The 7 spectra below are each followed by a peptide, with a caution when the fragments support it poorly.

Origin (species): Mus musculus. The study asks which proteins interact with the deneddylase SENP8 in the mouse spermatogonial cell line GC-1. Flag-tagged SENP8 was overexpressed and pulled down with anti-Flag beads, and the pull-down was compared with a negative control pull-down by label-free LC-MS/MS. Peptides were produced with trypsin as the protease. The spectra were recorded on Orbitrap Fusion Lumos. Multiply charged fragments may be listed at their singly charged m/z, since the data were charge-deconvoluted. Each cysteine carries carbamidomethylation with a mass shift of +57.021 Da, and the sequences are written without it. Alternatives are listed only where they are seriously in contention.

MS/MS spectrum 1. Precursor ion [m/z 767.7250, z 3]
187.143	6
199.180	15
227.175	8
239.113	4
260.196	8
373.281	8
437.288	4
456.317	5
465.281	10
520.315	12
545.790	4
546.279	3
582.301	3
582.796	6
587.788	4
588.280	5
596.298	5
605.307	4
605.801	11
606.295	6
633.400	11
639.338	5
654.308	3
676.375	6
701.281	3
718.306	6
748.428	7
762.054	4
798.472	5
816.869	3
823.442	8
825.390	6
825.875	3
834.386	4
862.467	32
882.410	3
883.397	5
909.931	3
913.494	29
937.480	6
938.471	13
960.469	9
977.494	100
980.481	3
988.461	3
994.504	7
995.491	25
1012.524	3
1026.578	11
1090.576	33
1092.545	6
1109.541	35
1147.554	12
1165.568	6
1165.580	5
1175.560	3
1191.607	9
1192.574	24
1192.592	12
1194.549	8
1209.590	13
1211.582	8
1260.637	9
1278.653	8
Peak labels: 977.494 b10-H2O, 995.491 b19-H2O++, 1192.574 y10-NH3, 938.471 b9, 1209.590 y10, 823.442 y6, 994.504 y8, 937.480 y7, 1092.545 b11, 596.298 y10-H2O++, 605.307 y10++, 980.481 y18++
Potential peptides:
1. ANRGATRPNGPNTGNKICQFK (confidence 90%)
PTMs: only the fixed ones | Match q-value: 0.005

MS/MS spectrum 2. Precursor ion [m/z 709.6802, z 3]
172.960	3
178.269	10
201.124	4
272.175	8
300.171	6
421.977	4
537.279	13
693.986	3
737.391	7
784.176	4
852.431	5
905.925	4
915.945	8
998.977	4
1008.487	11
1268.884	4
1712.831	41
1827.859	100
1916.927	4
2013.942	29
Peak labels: 1827.859 y17, 1712.831 y16, 2013.942 y18, 537.279 y5, 272.175 a2, 737.391 y7, 300.171 b2, 852.431 y8, 905.925 y17-NH3++, 998.977 y18-NH3++, 201.124 SL internal
Potential peptides:
1. IWDANGSRDFLDSLGFSAR (confidence 90%)
PTMs: none | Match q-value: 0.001

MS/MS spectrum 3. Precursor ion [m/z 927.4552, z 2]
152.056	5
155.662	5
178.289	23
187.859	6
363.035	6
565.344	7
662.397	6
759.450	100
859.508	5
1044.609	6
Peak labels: 759.450 y7, 565.344 y5, 662.397 y6, 1044.609 y9
Potential peptides:
1. DLYTDSDWVPPPPPVR (confidence 90%)
PTMs: none | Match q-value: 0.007

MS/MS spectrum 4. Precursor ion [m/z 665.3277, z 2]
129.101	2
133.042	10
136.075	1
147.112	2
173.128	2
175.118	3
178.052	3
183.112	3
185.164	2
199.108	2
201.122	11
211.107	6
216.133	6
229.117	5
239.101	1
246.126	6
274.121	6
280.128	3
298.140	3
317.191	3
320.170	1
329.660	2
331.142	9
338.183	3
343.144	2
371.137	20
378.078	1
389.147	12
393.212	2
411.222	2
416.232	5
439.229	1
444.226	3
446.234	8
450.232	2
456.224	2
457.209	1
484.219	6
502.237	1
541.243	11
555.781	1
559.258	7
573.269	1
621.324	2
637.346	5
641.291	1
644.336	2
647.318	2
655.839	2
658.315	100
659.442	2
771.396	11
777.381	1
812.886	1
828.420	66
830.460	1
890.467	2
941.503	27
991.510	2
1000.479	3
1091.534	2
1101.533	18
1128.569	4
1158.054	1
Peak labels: 658.315 y6, 828.420 y8, 941.503 y9, 371.137 b3-H2O, 1101.533 y10, 389.147 b3, 541.243 b5-H2O, 771.396 y7, 201.122 a2, 133.042 C(cam) immonium, 331.142 CLG internal, 446.234 y4, 559.258 b5, 274.121 CL internal, 211.107 b2-H2O, 246.126 CL-CO internal, 484.219 b4-H2O, 229.117 b2, 175.118 y1, 317.191 y3, 444.226 CLGI internal, 329.660 y6++, 641.291 y6-NH3, 502.237 b4
Potential peptides:
1. EVCLGIPDEAAR (confidence 99%)
PTMs: only the fixed ones | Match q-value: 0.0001

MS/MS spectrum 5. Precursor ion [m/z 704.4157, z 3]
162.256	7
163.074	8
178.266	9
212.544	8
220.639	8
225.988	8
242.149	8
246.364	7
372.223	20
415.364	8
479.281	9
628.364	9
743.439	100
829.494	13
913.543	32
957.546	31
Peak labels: 743.439 y7, 913.543 y9, 957.546 b9, 372.223 y7++, 829.494 b8, 479.281 b9++, 628.364 b12++, 242.149 IQ internal
Potential peptides:
1. GILHPTPIQIQGIPTILSGR (confidence 90%)
PTMs: none | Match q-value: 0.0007

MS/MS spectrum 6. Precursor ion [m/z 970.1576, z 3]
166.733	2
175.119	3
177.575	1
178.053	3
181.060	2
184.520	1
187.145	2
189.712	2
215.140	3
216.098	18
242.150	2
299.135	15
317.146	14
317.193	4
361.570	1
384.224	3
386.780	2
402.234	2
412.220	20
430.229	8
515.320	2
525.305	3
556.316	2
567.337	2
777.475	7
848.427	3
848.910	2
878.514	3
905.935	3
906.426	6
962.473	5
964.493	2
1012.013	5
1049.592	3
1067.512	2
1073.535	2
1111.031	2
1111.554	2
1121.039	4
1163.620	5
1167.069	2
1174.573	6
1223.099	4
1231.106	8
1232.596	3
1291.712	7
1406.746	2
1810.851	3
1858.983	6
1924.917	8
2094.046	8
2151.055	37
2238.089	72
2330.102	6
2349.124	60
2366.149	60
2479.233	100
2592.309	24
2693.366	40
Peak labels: 2479.233 b23, 2238.089 y21, 2349.124 y22-NH3, 2366.149 y22, 2693.366 y25, 2151.055 y20, 2592.309 b24, 412.220 b4-H2O, 216.098 b2, 299.135 b3-H2O, 317.146 b3, 1231.106 b23-H2O++, 430.229 b4, 2094.046 y19, 1291.712 y12, 777.475 y7, 1174.573 y22-H2O++, 962.473 y17++, 1012.013 y18++, 1163.620 y11, 317.193 y3, 525.305 y10++, 175.119 y1, 215.140 TI internal, 848.427 y15++, 905.935 y16++, 1810.851 y16, 878.514 y8, 1049.592 y10, 1406.746 y13, 567.337 y5, 1111.031 y21-NH3++, 1067.512 y20-NH3++, 187.145 TI-CO internal, 964.493 precursor-NH3+++, 242.150 IQ internal, 402.234 a4
Potential peptides:
1. SQTIIQSGAVIDCEDKNGNTPLHIAAR (confidence 99%)
PTMs: only the fixed ones | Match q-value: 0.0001

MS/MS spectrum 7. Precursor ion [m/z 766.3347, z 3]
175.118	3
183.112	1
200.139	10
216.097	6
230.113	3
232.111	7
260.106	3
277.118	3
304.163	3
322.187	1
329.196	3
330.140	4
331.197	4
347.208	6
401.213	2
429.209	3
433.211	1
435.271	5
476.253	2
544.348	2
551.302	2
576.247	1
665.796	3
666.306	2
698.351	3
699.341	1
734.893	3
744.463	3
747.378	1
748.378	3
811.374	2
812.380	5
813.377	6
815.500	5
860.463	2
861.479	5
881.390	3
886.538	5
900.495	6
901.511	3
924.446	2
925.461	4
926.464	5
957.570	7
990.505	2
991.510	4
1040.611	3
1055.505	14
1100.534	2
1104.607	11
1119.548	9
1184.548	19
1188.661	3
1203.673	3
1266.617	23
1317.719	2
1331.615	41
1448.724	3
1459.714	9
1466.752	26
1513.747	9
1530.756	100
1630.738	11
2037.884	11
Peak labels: 1630.738 y14, 2037.884 y17, 232.111 a2, 331.197 y3, 881.390 y15++, 260.106 b2
Potential peptides:
1. CVFEMPNENDKLNDMEPSK (confidence 35%)
2. anything else (confidence 65%)